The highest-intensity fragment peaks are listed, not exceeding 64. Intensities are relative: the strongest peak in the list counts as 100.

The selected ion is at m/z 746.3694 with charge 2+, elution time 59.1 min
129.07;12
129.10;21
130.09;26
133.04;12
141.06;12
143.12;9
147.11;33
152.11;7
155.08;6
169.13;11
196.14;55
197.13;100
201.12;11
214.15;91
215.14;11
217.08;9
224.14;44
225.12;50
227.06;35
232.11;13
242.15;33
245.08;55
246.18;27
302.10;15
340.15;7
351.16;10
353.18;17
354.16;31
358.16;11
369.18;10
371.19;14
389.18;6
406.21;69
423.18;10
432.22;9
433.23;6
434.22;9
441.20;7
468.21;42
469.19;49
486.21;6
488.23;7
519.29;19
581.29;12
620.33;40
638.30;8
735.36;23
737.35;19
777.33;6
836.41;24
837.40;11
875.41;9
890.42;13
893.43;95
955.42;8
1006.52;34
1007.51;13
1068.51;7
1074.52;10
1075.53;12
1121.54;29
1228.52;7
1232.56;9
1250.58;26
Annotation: no assignments
Putative peptide: no reliable match
Measured neutral mass: 1490.724 Da

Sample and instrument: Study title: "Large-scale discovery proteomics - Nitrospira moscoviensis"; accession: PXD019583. This sample is of Nitrospira moscoviensis origin. Conditions of this sample: run type: fraction series; strain: M-1; genome: NZ_CP011801.1; material: cells; medium: NOB mineral salts medium with nitrite; setting: membrane bioreactor, steady state; extract: soluble protein fraction, high pH reversed-phase fractionated; fraction: high pH fraction 2. The digest was prepared with trypsin. Source instrument: Q Exactive.